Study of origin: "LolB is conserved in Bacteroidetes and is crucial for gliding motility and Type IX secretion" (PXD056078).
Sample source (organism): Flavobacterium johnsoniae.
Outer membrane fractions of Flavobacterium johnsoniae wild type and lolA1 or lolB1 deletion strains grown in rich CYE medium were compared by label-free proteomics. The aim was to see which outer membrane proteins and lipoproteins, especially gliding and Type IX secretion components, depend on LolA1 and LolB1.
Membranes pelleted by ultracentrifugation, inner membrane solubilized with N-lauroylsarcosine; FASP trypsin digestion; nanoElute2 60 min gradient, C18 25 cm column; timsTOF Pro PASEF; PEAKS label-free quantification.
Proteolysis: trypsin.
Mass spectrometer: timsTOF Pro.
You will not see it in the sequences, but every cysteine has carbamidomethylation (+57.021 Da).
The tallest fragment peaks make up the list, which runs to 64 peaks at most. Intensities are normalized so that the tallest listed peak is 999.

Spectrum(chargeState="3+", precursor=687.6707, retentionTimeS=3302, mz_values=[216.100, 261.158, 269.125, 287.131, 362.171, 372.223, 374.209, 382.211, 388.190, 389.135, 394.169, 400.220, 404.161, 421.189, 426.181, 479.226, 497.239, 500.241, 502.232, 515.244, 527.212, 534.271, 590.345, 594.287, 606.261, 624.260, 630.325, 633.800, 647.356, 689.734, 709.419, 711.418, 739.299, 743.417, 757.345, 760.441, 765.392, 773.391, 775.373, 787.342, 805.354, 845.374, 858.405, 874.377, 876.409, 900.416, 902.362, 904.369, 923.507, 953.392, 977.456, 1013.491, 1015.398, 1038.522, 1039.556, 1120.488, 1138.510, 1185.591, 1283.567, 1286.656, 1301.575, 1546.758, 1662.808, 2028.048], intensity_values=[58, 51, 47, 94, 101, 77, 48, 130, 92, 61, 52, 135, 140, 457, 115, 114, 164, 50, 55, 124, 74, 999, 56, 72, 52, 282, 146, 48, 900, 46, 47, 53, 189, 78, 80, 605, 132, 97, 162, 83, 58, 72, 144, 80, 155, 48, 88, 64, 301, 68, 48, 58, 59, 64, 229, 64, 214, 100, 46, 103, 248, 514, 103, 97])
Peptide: GGTALDPYTFDYLLLCNK (99%)
Modifications: only the fixed ones | Elemental formula: C94H141N21O29S | Calculated monoisotopic mass: 2059.9925 Da | Precursor error: -1.1 ppm | Intensity explained: 71% | Backbone bonds with an ion: 13 of 17 | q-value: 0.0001 | Neutral mass: 2059.990 Da | Residues whose order the peaks leave open: G1-T3, P7-Y8, N17-K18
Assignments: 261.158 is y_2 | 421.189 is y_3 | 534.271 is y_4 | 647.356 is y_5 | 760.441 is y_6 | 923.507 is y_7 | 1038.522 is y_8 | 1185.591 is y_9 | 1286.656 is y_10 | 1546.758 is y_12 | 216.100 is b_3 | 287.131 is b_4 | 400.220 is b_5 | 515.244 is b_6 | 775.373 is b_8 | 876.409 is b_9 | 1138.510 is b_11 | 1301.575 is b_12 | 404.161 is y_3-NH3 | 630.325 is y_5-NH3 | 743.417 is y_6-NH3 | 269.125 is b_4-H2O | 382.211 is b_5-H2O | 497.239 is b_6-H2O | 594.287 is b_7-H2O | 757.345 is b_8-H2O | 858.405 is b_9-H2O | 1120.488 is b_11-H2O | 1283.567 is b_12-H2O | 372.223 is a_5 | 362.171 is PYT internal | 527.212 is YTFD internal